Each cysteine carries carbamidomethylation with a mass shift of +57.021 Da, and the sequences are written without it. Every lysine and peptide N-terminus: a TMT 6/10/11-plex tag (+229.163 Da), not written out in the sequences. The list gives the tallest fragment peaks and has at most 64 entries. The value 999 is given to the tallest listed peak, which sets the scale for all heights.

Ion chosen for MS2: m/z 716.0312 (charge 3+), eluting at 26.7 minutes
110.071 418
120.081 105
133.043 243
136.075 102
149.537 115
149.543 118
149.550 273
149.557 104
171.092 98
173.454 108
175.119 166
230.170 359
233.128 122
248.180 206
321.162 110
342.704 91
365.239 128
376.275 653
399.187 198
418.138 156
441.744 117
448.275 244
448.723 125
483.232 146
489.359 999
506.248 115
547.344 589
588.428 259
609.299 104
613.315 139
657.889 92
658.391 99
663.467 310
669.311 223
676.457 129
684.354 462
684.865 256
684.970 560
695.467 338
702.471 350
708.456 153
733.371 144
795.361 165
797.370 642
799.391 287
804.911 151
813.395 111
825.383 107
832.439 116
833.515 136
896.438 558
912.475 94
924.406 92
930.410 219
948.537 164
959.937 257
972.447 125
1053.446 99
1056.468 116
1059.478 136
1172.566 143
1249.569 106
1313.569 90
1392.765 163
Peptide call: M[Oxidation]EYQVCAADMNVLK - 0.99
Modified residues: oxidation on M1; Elemental formula: C86[13C]8H154N20[15N]2O28S3; Calculated mass: 2145.0674 Da; Error: +2.0 ppm; Measured neutral mass: 2145.072 Da
Peak labels:
110.071 418 unknown
120.081 105 unknown
133.043 243 C(cam) immonium
136.075 102 Y immonium
149.537 115 unknown
149.543 118 unknown
149.550 273 unknown
149.557 104 unknown
171.092 98 unknown
173.454 108 unknown
175.119 166 unknown
230.170 359 whole tag
233.128 122 unknown
248.180 206 unknown
321.162 110 unknown
342.704 91 unknown
365.239 128 unknown
376.275 653 y_1
399.187 198 unknown
418.138 156 internal CAAD
441.744 117 unknown
448.275 244 unknown
448.723 125 unknown
483.232 146 unknown
489.359 999 y_2
506.248 115 b_2
547.344 589 unknown
588.428 259 y_3
609.299 104 unknown
613.315 139 unknown
657.889 92 unknown
658.391 99 unknown
663.467 310 unknown
669.311 223 b_3
676.457 129 unknown
684.354 462 unknown
684.865 256 unknown
684.970 560 unknown
695.467 338 unknown
702.471 350 y_4
708.456 153 unknown
733.371 144 b_4-CH4SO
795.361 165 unknown
797.370 642 b_4
799.391 287 unknown
804.911 151 unknown
813.395 111 unknown
825.383 107 unknown
832.439 116 b_5-CH4SO
833.515 136 y_5
896.438 558 b_5
912.475 94 unknown
924.406 92 unknown
930.410 219 unknown
948.537 164 y_6
959.937 257 unknown
972.447 125 unknown
1053.446 99 unknown
1056.468 116 b_6
1059.478 136 unknown
1172.566 143 unknown
1249.569 106 b_9-CH4SO
1313.569 90 b_9
1392.765 163 unknown

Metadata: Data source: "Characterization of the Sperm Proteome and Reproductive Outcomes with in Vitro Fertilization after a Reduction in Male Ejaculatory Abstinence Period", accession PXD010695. Taxon: Homo sapiens. The sample: material: sperm from semen; clinical group: normal. Peptides were produced with trypsin as the protease. Fragment spectra were generated by HCD and measured on Orbitrap Fusion.